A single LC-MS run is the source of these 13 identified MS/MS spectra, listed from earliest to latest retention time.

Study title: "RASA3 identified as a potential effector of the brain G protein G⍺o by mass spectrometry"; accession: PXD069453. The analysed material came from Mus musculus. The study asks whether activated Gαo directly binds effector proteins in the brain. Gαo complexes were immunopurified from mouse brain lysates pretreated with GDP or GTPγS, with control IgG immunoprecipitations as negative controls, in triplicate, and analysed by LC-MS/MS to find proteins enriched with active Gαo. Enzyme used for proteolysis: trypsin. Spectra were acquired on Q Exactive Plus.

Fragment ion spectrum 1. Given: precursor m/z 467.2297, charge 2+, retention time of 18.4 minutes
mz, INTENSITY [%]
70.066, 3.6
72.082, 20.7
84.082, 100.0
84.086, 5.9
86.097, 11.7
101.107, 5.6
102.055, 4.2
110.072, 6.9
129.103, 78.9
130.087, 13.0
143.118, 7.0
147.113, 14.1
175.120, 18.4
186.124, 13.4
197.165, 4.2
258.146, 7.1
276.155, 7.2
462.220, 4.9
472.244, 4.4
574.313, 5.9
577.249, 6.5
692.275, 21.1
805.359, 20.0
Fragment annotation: 147.11 -> y1 +K; 276.16 -> y2 +E; 462.22 -> y4 +GE; 577.25 -> y5 +D; 692.28 -> y6 +D; 805.36 -> y7 +L; 472.24 -> b4; 129.10 -> y1-H2O; 130.09 -> y1-NH3; 258.15 -> y2-H2O; 101.11 -> a1; 84.08 -> Imm-K-NH3; 86.10 -> Imm-L/I; 102.06 -> Imm-E
Top hit: KLDDGEEK - 0.99
Chemical formula: C38H64N10O17
Cleavages seen: 6 of 7

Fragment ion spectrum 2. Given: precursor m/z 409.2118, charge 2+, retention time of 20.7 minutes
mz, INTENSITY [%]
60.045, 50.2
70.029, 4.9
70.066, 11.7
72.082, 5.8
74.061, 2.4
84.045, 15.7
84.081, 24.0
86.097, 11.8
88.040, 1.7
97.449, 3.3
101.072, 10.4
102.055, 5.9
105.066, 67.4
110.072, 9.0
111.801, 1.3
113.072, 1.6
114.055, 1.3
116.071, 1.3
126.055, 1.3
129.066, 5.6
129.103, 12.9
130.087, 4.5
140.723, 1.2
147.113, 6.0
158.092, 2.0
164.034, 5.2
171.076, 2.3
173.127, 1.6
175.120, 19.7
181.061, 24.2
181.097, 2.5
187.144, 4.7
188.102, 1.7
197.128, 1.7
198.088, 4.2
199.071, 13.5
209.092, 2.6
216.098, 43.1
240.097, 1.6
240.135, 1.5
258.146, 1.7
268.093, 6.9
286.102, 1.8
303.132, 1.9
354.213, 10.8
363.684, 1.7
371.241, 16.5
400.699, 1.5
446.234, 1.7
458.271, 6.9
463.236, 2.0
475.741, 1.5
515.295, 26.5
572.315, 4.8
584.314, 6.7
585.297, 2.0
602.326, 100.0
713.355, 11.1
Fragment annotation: 175.12 -> y1 +R; 371.24 -> y3 +PV; 458.27 -> y4 +S; 515.30 -> y5 +G; 602.33 -> y6 +S; 216.10 -> b2 +SQ; 303.13 -> b3 +S; 158.09 -> y1-NH3; 354.21 -> y3-NH3; 584.31 -> y6-H2O; 585.30 -> y6-NH3; 713.36 -> y7-NH3; 198.09 -> b2-H2O; 199.07 -> b2-NH3; 286.10 -> b3-NH3; 60.05 -> a1; 188.10 -> a2; 400.70 -> prec-NH3 2+; 197.13 -> int PV; 70.07 -> Imm-P; 72.08 -> Imm-V; 84.05 -> Imm-Q-NH3; 101.07 -> Imm-Q
Top hit: SQSGSPVR - 0.99
Chemical formula: C32H56N12O13
Cleavages seen: 5 of 7

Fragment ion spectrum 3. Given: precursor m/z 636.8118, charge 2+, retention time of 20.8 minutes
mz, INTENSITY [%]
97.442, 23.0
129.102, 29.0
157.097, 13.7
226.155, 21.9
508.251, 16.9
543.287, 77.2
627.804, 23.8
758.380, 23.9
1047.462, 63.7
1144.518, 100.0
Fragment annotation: 543.29 -> y5; 758.38 -> y7 +SQ; 1047.46 -> y10 +SSD; 1144.52 -> y11 +P; 226.16 -> b2 +KP; 627.80 -> prec-H2O 2+
Top hit: KPSSDSQPSSPR - 0.90
Chemical formula: C51H85N17O21
Cleavages seen: 4 of 11

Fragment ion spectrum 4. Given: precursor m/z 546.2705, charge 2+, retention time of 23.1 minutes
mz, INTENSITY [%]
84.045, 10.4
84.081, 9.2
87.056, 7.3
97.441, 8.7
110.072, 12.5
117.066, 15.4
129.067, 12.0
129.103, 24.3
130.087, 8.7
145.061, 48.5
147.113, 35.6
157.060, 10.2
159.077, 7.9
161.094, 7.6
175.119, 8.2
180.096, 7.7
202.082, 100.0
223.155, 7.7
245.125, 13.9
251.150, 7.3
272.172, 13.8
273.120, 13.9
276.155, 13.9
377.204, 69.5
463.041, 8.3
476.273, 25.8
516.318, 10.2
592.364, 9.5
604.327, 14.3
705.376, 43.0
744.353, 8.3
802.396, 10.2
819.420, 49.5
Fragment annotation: 147.11 -> y1 +K; 276.16 -> y2 +E; 377.20 -> y3 +T; 476.27 -> y4 +V; 604.33 -> y5 +Q; 705.38 -> y6 +T; 819.42 -> y7 +N; 145.06 -> b2 +SG; 202.08 -> b3 +G; 273.12 -> b4 +A; 129.10 -> y1-H2O; 130.09 -> y1-NH3; 802.40 -> y7-NH3; 117.07 -> a2; 245.13 -> a4; 129.07 -> int GA; 84.05 -> Imm-E-H2O; 84.08 -> Imm-K-NH3; 87.06 -> Imm-N
Top hit: SGGANTQVTEK - 0.99
Chemical formula: C43H74N14O19
Cleavages seen: 9 of 10

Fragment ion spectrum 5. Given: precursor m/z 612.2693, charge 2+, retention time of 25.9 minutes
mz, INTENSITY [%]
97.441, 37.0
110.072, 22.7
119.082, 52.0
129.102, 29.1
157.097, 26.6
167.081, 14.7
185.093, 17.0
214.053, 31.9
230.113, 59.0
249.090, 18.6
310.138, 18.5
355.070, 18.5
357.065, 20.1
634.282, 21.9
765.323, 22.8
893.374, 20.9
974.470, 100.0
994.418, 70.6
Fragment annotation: 634.28 -> y5; 765.32 -> y6 +M; 893.37 -> y7 +Q; 994.42 -> y8 +T; 230.11 -> b2 +TQ
Top hit: TQTQMDSEQR - 0.90
Chemical formula: C46H78N16O21S
Cleavages seen: 4 of 9

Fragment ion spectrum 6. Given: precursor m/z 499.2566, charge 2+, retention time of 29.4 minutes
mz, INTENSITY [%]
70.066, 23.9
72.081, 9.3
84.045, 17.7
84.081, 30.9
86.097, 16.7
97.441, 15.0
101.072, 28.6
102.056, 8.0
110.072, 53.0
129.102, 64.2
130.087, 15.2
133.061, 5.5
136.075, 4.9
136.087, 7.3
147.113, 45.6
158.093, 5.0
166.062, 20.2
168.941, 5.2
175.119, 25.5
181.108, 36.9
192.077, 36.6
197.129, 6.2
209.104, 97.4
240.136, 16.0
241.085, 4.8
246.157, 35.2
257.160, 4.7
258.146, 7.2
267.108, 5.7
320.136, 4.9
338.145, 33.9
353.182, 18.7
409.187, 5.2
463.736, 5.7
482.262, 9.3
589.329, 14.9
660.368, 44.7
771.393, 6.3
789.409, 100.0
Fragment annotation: 175.12 -> y1 +R; 246.16 -> y2 +A; 589.33 -> y5 +TLE; 660.37 -> y6 +A; 789.41 -> y7 +E; 463.74 -> y8 2+ +H; 209.10 -> b2 +AH; 338.15 -> b3 +E; 409.19 -> b4 +A; 158.09 -> y1-NH3; 771.39 -> y7-H2O; 320.14 -> b3-H2O; 181.11 -> a2; 267.11 -> int HE; 84.05 -> Imm-E-H2O; 86.10 -> Imm-L/I; 102.06 -> Imm-E; 110.07 -> Imm-H
Top hit: AHEATLEAR - 0.99
Chemical formula: C41H68N14O15
Cleavages seen: 6 of 8

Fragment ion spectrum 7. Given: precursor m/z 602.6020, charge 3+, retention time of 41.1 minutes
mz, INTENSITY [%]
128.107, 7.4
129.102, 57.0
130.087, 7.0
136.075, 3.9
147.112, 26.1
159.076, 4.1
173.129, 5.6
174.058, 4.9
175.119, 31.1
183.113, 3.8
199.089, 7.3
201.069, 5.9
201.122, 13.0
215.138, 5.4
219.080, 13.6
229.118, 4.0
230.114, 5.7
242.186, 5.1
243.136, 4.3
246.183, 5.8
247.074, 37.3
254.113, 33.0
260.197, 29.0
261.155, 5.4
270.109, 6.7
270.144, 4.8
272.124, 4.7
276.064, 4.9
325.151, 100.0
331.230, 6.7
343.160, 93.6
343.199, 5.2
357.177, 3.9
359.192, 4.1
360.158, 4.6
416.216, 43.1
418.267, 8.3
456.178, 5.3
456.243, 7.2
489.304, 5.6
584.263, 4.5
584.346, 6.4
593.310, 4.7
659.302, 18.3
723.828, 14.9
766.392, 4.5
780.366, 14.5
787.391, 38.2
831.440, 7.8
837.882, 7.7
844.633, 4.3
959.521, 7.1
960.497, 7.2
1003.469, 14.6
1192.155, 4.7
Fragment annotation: 175.12 -> y1 +R; 831.44 -> y6; 659.30 -> y10 2+; 723.83 -> y11 2+ +E; 780.37 -> y12 2+ +L; 837.88 -> y13 2+ +D; 247.07 -> b2 +MD; 360.16 -> b3 +L; 219.08 -> a2
Top hit: MDLENC[Carbamidomethyl]PDKENERR - 0.90
Chemical formula: C70H116N24O28S2
Cleavages seen: 6 of 13

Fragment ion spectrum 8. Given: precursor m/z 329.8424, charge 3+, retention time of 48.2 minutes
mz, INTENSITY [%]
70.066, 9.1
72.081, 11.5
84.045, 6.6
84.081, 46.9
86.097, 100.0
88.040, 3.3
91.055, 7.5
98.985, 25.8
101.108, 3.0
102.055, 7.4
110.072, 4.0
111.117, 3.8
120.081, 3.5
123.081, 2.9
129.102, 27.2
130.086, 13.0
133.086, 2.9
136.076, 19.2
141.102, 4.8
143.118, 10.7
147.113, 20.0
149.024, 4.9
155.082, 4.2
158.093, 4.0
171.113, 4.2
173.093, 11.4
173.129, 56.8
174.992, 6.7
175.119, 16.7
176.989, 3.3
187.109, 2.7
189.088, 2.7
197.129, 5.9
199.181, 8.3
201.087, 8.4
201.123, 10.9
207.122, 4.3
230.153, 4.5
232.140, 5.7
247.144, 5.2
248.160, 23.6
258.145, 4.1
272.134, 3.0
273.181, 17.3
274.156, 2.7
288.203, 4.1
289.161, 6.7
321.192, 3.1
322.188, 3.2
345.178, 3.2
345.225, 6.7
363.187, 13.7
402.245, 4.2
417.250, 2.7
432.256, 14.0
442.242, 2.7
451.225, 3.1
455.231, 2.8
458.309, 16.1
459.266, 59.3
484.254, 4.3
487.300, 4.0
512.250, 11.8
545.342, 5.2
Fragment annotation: 147.11 -> y1 +K; 248.16 -> y2 +T; 363.19 -> y3 +D; 455.23 -> b3 +KYY; 512.25 -> b4 +G; 129.10 -> y1-H2O; 130.09 -> y1-NH3; 230.15 -> y2-H2O; 345.18 -> y3-H2O; 173.09 -> y3-H2O 2+; 258.15 -> y5-H2O 2+; 274.16 -> b2-H2O; 101.11 -> a1; 484.25 -> a4; 84.08 -> Imm-K-NH3; 86.10 -> Imm-L/I; 88.04 -> Imm-D; 136.08 -> Imm-Y
Top hit: KYYGLDTK - 0.99
Chemical formula: C46H70N10O14
Cleavages seen: 5 of 7

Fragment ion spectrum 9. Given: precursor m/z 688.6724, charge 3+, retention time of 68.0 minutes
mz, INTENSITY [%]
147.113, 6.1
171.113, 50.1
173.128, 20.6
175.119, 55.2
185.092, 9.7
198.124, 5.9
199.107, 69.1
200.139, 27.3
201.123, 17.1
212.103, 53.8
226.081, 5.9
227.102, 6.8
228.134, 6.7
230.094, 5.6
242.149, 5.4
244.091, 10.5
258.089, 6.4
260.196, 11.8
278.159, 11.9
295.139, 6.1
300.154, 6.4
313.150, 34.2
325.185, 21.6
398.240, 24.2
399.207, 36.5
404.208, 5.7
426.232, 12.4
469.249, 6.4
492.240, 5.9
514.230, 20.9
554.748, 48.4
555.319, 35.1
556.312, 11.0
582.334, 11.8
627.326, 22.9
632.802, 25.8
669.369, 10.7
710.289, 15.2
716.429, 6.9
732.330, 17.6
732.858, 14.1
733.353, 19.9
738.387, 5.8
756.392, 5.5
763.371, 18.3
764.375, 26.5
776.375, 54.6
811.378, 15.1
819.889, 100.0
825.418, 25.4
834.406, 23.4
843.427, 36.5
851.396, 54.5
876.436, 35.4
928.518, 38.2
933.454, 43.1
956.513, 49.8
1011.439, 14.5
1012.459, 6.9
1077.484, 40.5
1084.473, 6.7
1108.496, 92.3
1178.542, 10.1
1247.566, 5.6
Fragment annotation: 175.12 -> y1 +R; 278.16 -> y4 2+ +SHR; 632.80 -> y10 2+; 732.86 -> y12 2+ +SL; 776.38 -> y13 2+ +S; 819.89 -> y14 2+ +S; 876.44 -> y15 2+ +L; 933.45 -> y16 2+ +N; 199.11 -> b2 +TP; 313.15 -> b3 +N; 426.23 -> b4 +L; 1247.57 -> y10-NH3; 811.38 -> y14-NH3 2+; 295.14 -> b3-H2O; 171.11 -> a2; 398.24 -> a4; 325.19 -> int PNL; 710.29 -> int PC[Carbamidomethyl]SHLD; 733.35 -> y12 2+ 13C
Top hit: TPNLSSSLPC[Carbamidomethyl]SHLDSHRR - 0.90
Chemical formula: C84H138N30O29S
Cleavages seen: 8 of 17

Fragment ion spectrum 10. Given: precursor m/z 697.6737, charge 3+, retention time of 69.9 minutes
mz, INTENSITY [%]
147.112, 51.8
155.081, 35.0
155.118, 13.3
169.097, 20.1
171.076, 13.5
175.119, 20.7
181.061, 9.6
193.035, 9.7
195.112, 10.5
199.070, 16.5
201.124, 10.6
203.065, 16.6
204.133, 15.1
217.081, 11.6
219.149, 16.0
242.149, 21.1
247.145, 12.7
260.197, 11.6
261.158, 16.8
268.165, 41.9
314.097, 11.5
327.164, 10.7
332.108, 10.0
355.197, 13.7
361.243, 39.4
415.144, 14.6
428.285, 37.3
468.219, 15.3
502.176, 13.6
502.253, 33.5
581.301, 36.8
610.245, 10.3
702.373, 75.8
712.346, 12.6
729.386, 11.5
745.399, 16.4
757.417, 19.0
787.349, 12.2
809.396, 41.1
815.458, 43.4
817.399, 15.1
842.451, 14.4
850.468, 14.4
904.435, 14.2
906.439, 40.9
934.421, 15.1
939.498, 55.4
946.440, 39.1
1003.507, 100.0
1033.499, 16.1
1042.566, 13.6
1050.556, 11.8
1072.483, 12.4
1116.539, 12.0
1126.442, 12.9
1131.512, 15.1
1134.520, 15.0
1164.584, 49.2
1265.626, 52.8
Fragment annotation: 147.11 -> y1 +K; 712.35 -> y6; 809.40 -> y7 +P; 906.44 -> y8 +P; 1003.51 -> y9 +P; 502.25 -> y9 2+; 702.37 -> y13 2+; 217.08 -> b2 +[Acetyl]-SS; 332.11 -> b3 +D; 787.35 -> b8; 745.40 -> y7-CH4SO; 842.45 -> y8-CH4SO; 939.50 -> y9-CH4SO; 729.39 -> y14-NH3 2+; 199.07 -> b2-H2O; 314.10 -> b3-H2O; 415.14 -> b4-H2O; 502.18 -> b5-H2O; 268.17 -> int PAV; 355.20 -> int SPAV
Top hit: [Acetyl]-SSDTSPAVVTTPPPPSM[Oxidation]PHK - 0.90
Chemical formula: C90H143N23O32S
Cleavages seen: 9 of 19

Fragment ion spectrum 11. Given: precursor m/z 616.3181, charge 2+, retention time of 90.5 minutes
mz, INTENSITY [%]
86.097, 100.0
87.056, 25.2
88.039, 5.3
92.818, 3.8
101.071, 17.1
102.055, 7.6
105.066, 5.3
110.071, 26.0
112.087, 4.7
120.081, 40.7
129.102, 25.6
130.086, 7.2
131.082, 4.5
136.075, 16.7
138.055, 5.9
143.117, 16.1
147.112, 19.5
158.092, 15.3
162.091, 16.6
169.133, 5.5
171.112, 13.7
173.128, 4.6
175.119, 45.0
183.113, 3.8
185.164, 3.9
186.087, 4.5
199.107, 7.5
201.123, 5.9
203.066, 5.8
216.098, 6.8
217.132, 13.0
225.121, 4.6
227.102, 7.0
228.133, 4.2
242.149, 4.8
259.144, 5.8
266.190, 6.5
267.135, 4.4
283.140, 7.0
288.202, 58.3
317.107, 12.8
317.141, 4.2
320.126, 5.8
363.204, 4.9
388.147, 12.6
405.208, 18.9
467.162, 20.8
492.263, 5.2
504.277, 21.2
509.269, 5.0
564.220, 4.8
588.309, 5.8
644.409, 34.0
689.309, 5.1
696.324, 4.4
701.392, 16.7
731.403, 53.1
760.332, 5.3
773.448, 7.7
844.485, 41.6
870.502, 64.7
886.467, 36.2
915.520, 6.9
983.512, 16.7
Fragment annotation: 175.12 -> y1 +R; 405.21 -> y3 +TE; 504.28 -> y4 +V; 731.40 -> y6 +NL; 844.49 -> y7 +L; 915.52 -> y8 +A; 203.07 -> b2 +SD; 317.11 -> b3 +N; 388.15 -> b4 +A; 158.09 -> y1-NH3; 86.10 -> Imm-L/I; 87.06 -> Imm-N; 88.04 -> Imm-D; 102.06 -> Imm-E; 112.09 -> Imm-R-NH3
Top hit: SDNALNLVTER - 0.99
Chemical formula: C50H86N16O20
Cleavages seen: 7 of 10

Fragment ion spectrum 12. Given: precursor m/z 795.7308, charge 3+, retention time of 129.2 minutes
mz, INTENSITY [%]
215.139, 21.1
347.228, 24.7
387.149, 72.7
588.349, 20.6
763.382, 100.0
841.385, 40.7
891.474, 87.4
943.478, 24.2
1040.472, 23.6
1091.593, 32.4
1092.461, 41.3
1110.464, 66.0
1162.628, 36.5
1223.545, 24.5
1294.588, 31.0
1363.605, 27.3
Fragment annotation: 347.23 -> y3 +SLK; 763.38 -> y7; 891.47 -> y8 +K; 1091.59 -> y10 +SL; 1162.63 -> y11 +A; 943.48 -> y17 2+; 387.15 -> b4; 1110.46 -> b10; 1223.55 -> b11 +L; 1294.59 -> b12 +A; 1092.46 -> b10-H2O; 1363.61 -> b13-H2O; 215.14 -> int TL
Top hit: [Acetyl]-ATDGLHENETLASLKSEAESLK - 0.90
Chemical formula: C100H165N27O40
Cleavages seen: 8 of 21

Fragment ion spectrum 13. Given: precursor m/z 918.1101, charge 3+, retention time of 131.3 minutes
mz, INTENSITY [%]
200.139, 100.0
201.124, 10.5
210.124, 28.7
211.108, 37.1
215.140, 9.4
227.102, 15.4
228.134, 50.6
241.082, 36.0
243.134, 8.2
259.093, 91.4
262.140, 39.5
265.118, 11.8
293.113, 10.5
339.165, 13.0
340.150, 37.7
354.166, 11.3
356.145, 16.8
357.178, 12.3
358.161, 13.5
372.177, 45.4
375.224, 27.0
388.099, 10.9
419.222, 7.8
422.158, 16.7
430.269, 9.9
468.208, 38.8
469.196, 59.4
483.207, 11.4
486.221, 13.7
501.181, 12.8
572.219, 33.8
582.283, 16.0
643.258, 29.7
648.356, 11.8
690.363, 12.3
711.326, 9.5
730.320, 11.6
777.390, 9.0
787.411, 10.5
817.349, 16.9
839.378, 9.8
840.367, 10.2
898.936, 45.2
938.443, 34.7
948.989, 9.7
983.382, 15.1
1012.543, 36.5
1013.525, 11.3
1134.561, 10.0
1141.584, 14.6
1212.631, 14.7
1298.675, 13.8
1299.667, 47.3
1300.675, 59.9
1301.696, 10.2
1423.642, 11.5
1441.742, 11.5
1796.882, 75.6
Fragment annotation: 262.14 -> y2 +DK; 375.22 -> y3 +L; 648.36 -> y6 +SSV; 1012.54 -> y9 +HNL; 1141.58 -> y10 +E; 1212.63 -> y11 +A; 1441.74 -> y13 +TQ; 1796.88 -> y16 +PEE; 898.94 -> y16 2+; 228.13 -> b2 +QV; 357.18 -> b3 +E; 486.22 -> b4 +E; 210.12 -> b2-H2O; 211.11 -> b2-NH3; 339.17 -> b3-H2O; 340.15 -> b3-NH3; 468.21 -> b4-H2O; 469.20 -> b4-NH3; 582.28 -> b5-NH3; 711.33 -> b6-NH3; 839.38 -> b7-H2O; 840.37 -> b7-NH3; 938.44 -> b8-H2O; 200.14 -> a2; 201.12 -> int LS; 215.14 -> int EL-CO; 227.10 -> int PE; 241.08 -> int EE-H2O; 243.13 -> int EL; 259.09 -> int EE; 354.17 -> int EEL-H2O; 356.15 -> int PEE; 358.16 -> int VEE; 372.18 -> int EEL
Top hit: QVEELEEVPEETQAEHNLSSVLDK - 0.90
Chemical formula: C116H186N30O47
Cleavages seen: 11 of 23